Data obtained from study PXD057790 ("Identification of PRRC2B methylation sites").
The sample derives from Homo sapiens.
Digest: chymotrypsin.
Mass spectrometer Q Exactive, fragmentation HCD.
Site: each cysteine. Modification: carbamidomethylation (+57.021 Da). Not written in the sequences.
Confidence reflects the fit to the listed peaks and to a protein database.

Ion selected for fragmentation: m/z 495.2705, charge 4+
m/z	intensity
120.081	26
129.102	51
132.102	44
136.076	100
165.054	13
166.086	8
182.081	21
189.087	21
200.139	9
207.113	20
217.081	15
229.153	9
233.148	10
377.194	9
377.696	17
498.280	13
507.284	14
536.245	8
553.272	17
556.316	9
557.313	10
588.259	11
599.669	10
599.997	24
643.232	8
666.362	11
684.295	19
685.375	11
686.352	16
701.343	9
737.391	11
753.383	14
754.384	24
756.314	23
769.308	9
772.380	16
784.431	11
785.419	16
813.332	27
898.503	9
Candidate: SEDKGALAKLVEAIRTNY, 0.99
Modified residues: none; Formula: C86H144N24O29; Precursor error: -0.1 ppm; Share of listed intensity explained: 40%; Backbone bonds with an ion: 9 of 17; Protein: Large ribosomal subunit protein eL8 (RPL7A, P62424); Residues: 209-226; Organism: Homo sapiens
Matched peaks:
182.081: y1
553.272: y4
666.362: y5
737.391: y6
217.081: b2
588.259: b6
701.343: b7
772.380: b8
507.284: b10++
599.669: b17+++
536.245: y4-NH3
498.280: b10-H2O++
189.087: a2
200.139: AK internal
136.076: imm(Y)